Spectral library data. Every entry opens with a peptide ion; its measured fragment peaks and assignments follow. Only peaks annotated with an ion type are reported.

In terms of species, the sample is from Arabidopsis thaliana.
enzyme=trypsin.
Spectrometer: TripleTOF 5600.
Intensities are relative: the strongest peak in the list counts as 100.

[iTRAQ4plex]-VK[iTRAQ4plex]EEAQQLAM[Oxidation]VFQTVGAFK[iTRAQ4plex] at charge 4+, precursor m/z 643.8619
145.109 (13) = cleaved tag
291.213 (39) = y_1+
438.285 (27) = y_2+
509.330 (17) = y_3+
551.321 (28) = b_7++
566.339 (100) = y_4+
665.404 (20) = y_5+
716.891 (36) = b_10++
766.446 (36) = y_6+
774.468 (17) = b_4+
845.497 (27) = b_5+
973.544 (19) = b_6+
1101.632 (33) = b_7+
Confidence in the match: very high

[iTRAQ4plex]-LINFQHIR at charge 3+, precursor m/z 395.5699
288.206 (41) = y_2+
371.280 (25) = b_2+
389.894 (33) = p-NH3+++
425.260 (100) = y_3+
449.259 (8) = b_6++
485.313 (91) = b_3+
535.313 (7) = y_4-H2O+
536.292 (45) = y_4-NH3+
553.318 (38) = y_4+
632.390 (33) = b_4+
700.378 (12) = y_5+
760.454 (15) = b_5+
814.440 (15) = y_6+
Confidence in the match: very high

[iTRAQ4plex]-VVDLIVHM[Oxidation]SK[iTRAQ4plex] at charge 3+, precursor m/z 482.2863
331.671 (6) = y_4++
360.232 (7) = y_2-H2O+
378.245 (39) = y_2+
458.273 (100) = b_3+
460.794 (4) = b_7++
460.952 (33) = p-CH4SO+++
461.284 (60) = y_3-CH4SO+
494.296 (3) = y_7++
525.283 (18) = y_3+
571.355 (58) = b_4+
662.330 (6) = y_4+
684.455 (23) = b_5+
761.403 (5) = y_5+
783.517 (15) = b_6+
1201.677 (7) = y_9+
Confidence in the match: very high